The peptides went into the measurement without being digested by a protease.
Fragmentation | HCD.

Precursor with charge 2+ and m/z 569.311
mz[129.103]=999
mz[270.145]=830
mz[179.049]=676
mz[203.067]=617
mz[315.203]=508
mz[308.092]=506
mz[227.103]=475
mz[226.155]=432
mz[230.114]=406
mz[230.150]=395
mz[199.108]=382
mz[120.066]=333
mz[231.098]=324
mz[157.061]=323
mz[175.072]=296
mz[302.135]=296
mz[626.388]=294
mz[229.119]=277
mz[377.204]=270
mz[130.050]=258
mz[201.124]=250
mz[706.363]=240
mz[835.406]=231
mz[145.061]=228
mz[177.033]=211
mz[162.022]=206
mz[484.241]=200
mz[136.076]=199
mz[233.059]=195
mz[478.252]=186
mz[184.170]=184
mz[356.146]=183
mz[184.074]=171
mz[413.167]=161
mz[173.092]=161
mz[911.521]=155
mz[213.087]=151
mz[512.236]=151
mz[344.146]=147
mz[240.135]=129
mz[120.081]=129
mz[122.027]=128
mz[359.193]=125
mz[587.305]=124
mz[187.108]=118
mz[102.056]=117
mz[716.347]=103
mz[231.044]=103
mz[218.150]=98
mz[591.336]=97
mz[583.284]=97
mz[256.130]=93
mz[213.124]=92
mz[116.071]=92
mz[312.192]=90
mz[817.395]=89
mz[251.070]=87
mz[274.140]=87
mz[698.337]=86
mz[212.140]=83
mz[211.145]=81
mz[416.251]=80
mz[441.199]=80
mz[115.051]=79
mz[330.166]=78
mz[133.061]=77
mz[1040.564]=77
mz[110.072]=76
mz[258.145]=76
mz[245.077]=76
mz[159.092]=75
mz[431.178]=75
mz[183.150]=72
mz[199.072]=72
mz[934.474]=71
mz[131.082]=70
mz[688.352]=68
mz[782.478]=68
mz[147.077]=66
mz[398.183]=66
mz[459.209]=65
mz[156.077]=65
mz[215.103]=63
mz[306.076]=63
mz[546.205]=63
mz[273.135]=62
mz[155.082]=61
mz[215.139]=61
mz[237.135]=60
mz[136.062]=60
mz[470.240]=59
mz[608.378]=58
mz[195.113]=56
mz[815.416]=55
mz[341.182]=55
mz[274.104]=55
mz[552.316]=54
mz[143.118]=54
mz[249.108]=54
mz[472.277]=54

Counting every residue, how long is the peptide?
Number of residues: 11.

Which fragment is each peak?
m/z 218.150: y2
m/z 315.203: y3
m/z 416.251: y4
m/z 626.388: y6
m/z 782.478: y8
m/z 911.521: y9
m/z 1040.564: y10
m/z 227.103: b2
m/z 356.146: b3
m/z 413.167: b4
m/z 512.236: b5
m/z 201.124: y2-17
m/z 608.378: y6-18
m/z 199.108: a2
m/z 484.241: a5
m/z 102.056: E immonium

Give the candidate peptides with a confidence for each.
* PEEGVPLTPKA	99%

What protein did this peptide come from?
Molybdenum cofactor biosynthesis protein 1 (Mocs1, Q5RKZ7), residues 89 to 99.

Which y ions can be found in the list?
y2, y3, y4, y6, y8, y9 and y10.

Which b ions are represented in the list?
b2, b3, b4 and b5.

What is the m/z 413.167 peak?
The peak at m/z 413.167 belongs to b4, i.e. the first 4 residues (PEEG), charge 1+.